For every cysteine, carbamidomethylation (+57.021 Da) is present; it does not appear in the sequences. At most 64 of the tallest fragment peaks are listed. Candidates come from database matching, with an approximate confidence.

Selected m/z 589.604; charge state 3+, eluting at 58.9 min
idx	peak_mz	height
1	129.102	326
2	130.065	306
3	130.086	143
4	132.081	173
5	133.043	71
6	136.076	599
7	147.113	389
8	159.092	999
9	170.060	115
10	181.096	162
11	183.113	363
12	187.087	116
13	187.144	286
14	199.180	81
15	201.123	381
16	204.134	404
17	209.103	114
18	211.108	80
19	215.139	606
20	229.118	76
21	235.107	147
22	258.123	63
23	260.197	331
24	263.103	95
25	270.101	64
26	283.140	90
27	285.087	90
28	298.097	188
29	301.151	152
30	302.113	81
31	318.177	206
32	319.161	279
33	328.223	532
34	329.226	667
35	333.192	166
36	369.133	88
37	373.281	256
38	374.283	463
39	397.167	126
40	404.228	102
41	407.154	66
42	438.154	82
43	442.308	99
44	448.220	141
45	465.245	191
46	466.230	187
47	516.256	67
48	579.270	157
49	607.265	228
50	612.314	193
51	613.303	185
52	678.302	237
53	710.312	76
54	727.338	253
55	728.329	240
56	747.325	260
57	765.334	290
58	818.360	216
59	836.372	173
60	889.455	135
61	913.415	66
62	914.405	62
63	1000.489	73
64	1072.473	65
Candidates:
1. EVVCHASAWDFFNGK 99%
Calculated mass: 1765.7882 Da
Backbone bonds with an ion: 8 of 14
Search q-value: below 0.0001
Neutral mass: 1765.790 Da
Peak identities:
| m/z | ion |
|---|---|
| 129.102 | y1-H2O |
| 130.086 | y1-NH3 |
| 133.043 | immonium C(cam) |
| 147.113 | y1 |
| 159.092 | immonium W |
| 201.123 | a2 |
| 204.134 | y2 |
| 211.108 | b2-H2O |
| 229.118 | b2 |
| 301.151 | y3-NH3 |
| 318.177 | y3 |
| 369.133 | internal-CHA |
| 397.167 | internal-VCH |
| 448.220 | y4-NH3 |
| 465.245 | y4 |
| 607.265 | b5-H2O |
| 612.314 | y5 |
| 678.302 | b6-H2O |
| 710.312 | y6-NH3 |
| 727.338 | y6 |
| 765.334 | b7-H2O |
| 836.372 | b8-H2O |
| 913.415 | y7 |

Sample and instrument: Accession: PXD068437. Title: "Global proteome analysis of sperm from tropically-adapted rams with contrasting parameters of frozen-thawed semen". The sample analysed here came from Ovis aries. Recorded for this sample: strain: hair sheep. Digestion was done with trypsin. MS instrument: Q Exactive Plus.